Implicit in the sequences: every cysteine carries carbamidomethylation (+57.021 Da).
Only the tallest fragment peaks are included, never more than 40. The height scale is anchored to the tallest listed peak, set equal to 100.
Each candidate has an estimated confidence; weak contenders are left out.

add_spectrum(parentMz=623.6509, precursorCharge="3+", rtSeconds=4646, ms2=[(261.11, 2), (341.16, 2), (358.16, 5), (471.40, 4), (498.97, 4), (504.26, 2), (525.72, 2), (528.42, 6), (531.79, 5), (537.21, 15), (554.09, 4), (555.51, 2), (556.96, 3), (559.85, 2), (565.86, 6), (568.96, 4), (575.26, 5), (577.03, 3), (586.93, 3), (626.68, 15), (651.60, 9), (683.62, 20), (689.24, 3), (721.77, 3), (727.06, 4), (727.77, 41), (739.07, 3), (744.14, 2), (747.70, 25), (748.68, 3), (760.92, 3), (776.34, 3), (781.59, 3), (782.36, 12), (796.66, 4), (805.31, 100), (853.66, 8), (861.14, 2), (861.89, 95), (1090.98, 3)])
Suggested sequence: KILYGHLDDPVNQDIE, confident, 99%
Modified residues: none; Molecular formula: C83H129N21O28; Precursor mass error: -0.4 ppm; Bonds covered: 8 of 15; Protein match: Aconitate hydratase, mitochondrial (SPAC24C9.06c, O13966); Location: 75-90; Species: Schizosaccharomyces pombe; Precursor neutral mass: 1867.931 Da; Order not fixed by the main ion series: K1-G5, H6-D9
Ions assigned:
y2	261.11
y3-H2O	358.16
y4	504.26
b9++	528.42
b14+++	537.21
b5	575.26
b10++	577.03
b11++	626.68
b12++	683.62
b13++	747.70
b14++	805.31
b15++	861.89

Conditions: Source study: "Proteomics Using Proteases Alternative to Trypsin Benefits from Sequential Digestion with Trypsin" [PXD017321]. Species: Schizosaccharomyces pombe OY26. Sample details: strain: oy26; material: whole cell lysate; extract: in-gel digest with GluC. Proteins were proteolysed with Glu-C. The peptide ions were fragmented by CID; the mass spectrometer was LTQ Orbitrap Elite. Fragment tolerance: 0.5 m/z.